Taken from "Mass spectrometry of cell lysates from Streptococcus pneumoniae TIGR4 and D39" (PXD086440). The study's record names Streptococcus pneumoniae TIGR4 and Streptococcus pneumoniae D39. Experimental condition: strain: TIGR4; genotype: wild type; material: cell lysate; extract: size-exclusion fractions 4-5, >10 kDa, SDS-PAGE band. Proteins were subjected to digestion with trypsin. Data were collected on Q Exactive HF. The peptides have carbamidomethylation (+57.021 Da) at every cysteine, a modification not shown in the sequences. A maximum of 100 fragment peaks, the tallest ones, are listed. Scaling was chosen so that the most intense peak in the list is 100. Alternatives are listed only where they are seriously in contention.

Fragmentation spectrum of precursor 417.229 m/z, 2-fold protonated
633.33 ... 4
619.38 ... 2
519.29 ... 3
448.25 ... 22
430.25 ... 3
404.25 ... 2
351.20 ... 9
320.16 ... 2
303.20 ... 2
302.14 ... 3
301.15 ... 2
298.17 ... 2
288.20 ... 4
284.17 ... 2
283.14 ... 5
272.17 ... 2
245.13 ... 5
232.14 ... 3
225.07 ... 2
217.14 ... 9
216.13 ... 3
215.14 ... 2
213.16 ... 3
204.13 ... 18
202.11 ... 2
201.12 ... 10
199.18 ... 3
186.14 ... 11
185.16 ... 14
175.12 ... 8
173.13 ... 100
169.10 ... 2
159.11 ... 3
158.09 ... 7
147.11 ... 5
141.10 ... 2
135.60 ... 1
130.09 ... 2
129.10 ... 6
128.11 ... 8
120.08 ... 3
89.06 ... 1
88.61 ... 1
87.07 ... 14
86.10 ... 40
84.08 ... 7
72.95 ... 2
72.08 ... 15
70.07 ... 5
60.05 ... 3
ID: SINAPFGK, probability 0.99
Explained intensity: 65% | Cleavages seen: 6 of 7 | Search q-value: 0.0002 | Source protein: Cell wall-associated serine protease PrtA (prtA, A0A0H2ZRA8) | Protein positions: 217-224 | Residues whose order the peaks leave open: S1-I2
Peak identities: 147.11 = y_1; 204.13 = y_2; 351.20 = y_3; 448.25 = y_4; 519.29 = y_5; 633.33 = y_6; 201.12 = b_2; 129.10 = y_1-H2O; 130.09 = y_1-NH3; 430.25 = y_4-H2O; 60.05 = a_1; 173.13 = a_2; 141.10 = internal AP-CO; 169.10 = internal AP; 245.13 = internal PF; 283.14 = internal NAP; 70.07 = P immonium; 84.08 = K-NH3 immonium; 86.10 = L/I immonium; 120.08 = F immonium